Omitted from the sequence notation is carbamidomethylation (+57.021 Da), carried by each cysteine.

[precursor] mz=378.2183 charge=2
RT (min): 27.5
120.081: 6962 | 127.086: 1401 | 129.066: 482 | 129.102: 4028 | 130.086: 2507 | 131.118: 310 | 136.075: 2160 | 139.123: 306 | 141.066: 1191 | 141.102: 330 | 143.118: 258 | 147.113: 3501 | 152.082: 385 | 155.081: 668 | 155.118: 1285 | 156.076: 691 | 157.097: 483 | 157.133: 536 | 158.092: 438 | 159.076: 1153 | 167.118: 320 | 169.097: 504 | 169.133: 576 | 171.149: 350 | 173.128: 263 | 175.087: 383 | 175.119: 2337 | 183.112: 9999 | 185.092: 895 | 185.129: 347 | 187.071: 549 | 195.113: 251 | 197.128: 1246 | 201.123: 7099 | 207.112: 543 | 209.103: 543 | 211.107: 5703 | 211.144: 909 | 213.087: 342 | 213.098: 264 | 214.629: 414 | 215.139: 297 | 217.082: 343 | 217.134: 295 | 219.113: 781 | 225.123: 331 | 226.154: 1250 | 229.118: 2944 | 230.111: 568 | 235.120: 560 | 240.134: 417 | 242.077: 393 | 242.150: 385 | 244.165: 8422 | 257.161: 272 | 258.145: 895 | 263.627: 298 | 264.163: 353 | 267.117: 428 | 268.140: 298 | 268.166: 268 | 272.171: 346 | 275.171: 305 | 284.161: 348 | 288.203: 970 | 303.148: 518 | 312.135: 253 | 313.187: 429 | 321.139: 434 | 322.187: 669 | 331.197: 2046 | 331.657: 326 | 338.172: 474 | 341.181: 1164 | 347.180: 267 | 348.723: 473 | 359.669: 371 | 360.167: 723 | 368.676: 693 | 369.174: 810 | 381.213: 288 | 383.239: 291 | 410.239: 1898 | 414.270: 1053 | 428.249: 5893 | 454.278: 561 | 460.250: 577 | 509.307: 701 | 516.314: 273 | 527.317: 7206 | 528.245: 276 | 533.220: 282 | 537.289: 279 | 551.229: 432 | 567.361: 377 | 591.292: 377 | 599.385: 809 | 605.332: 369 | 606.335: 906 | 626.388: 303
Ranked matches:
* VEVPSPK (0.70)
* EVVPSPK (0.20)
Two adjacent residues could be the other way round.
Neutral mass: 754.422 Da
Ions assigned for the first candidate:
m/z 129.102: y1-18
m/z 130.086: y1-17
m/z 147.113: y1
m/z 157.097: internal PS-28
m/z 169.133: internal VP-28
m/z 185.092: internal PS
m/z 197.128: internal VP
m/z 201.123: a2
m/z 211.107: b2-18
m/z 214.629: y4^2
m/z 226.154: y2-18
m/z 229.118: b2
m/z 244.165: y2
m/z 264.163: y5^2
m/z 284.161: internal VPS
m/z 313.187: y3-18
m/z 331.197: y3
m/z 381.213: internal VPSP
m/z 410.239: y4-18
m/z 428.249: y4
m/z 509.307: y5-18
m/z 527.317: y5

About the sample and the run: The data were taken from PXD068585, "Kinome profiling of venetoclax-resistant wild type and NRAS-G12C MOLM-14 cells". Sample origin: Homo sapiens. Sample conditions: strain: MOLM-14; material: cells; genotype: NRAS G12C; extract: multiplexed kinase inhibitor bead enrichment. The peptides result from digestion with trypsin. Tandem mass spectra were obtained on Q Exactive HF by means of HCD fragmentation.